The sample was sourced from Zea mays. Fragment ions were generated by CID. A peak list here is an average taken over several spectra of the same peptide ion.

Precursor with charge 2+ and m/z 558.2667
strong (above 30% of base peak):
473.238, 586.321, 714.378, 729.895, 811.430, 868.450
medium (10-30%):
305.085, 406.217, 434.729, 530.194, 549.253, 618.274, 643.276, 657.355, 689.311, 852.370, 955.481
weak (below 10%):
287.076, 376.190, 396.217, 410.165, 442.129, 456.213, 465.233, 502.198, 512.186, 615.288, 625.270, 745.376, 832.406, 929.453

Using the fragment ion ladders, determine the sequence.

The precursor at m/z 558.2667, charge 2+, has a neutral mass of 1114.519 Da.

Take water plus a proton (19.018) as the start and read the y series from the C-terminus:
y 376.190: +357.172 = a gap, left open
y 473.238: +97.048 = P
y 586.321: +113.083 = L/I
y 657.355: +71.034 = A
y 714.378: +57.023 = G
y 811.430: +97.052 = P
y 868.450: +57.020 = G
y 955.481: +87.031 = S
Final y -> MH+: 160.05 = a mass that would fit C + G

b ions: N-terminus first, starting mass one proton (1.007):
b 305.085: +304.078 = a gap, left open
b 530.194: +225.109 = a mass that would fit P + Q
b 643.276: +113.082 = L/I

The steps fix [gap 160.05]SGPGALP[gap 357.172], where a mass stands for residues that they leave open. Leu and Ile weigh the same, so both are written L.

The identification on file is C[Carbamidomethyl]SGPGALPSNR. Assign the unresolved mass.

160.05 = C[Carbamidomethyl] (calculated 160.031)
357.172 = SNR (calculated 357.176)
Peptide mass: 1114.519 Da (calculated).

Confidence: firm, 99%
Ions assigned:
y4	473.238
y9	868.450
y8	811.430
y5	586.321
y7	714.378
y6	657.355
precursor-H2O^2	549.253
y10	955.481
y8^2	406.217
b7	643.276
b6	530.194
b3	305.085
y9^2	434.729
y4-NH3	456.213
a6	502.198
b3-H2O	287.076
y3	376.190
b6-H2O	512.186
a7	615.288
b7-H2O	625.270